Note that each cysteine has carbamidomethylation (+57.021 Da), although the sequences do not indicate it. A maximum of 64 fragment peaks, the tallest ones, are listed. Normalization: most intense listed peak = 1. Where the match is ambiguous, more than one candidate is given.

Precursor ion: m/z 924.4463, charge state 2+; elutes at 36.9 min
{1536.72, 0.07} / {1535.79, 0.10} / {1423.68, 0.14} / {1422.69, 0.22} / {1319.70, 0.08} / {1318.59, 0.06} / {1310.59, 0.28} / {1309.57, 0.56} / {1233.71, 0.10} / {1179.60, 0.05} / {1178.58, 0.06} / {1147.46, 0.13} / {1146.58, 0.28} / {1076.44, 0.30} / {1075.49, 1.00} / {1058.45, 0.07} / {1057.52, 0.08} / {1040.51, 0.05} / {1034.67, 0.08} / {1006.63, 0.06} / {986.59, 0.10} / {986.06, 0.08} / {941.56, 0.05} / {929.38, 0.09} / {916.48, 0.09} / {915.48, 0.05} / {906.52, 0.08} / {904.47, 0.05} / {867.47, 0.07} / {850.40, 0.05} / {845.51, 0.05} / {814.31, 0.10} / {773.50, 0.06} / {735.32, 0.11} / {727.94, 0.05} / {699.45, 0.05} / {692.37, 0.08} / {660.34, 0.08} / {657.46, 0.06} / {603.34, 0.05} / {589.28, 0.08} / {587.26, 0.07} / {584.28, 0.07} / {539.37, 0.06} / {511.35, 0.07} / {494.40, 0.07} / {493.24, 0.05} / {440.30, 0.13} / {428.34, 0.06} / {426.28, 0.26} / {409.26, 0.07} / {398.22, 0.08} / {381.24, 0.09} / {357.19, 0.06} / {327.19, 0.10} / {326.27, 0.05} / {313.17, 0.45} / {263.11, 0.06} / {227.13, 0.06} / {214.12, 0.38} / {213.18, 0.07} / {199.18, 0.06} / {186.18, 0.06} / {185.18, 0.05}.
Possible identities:
#1 VNVLIYAPGWNEDDDK, high
Modifications: none | Intensity explained: 63% | Cleavages seen: 7 of 15 | Observed mass: 1846.878 Da
Annotated peaks: 735.32 y6; 1075.49 y9; 1146.58 y10; 1309.57 y11; 1422.69 y12; 1535.79 y13; 214.12 b2; 313.17 b3; 426.28 b4; 539.37 b5; 773.50 b7; 603.34 y5-18; 904.47 y7-17; 1057.52 y9-18; 409.26 b4-17; 186.18 a2; 398.22 a4; 511.35 a5; 915.48 prec-18(2+); 1076.44 y9 M+1; 1147.46 y10 M+1; 1310.59 y11 M+1; 1423.68 y12 M+1; 1536.72 y13 M+1

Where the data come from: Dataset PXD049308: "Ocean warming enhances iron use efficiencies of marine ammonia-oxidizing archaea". The material is from Nitrosopumilus maritimus SCM1. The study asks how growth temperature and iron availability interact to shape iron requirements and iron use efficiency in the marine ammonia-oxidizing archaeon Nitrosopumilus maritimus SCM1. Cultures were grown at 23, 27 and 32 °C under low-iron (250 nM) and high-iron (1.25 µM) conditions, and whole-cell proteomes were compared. Experimental condition: strain: SCM1; material: whole cells; medium: trace metal clean medium with 1 mM ammonia. Digestion of the proteins employed trypsin. Instrument = Orbitrap Fusion. Fragment m/z values are accurate only to about 0.5.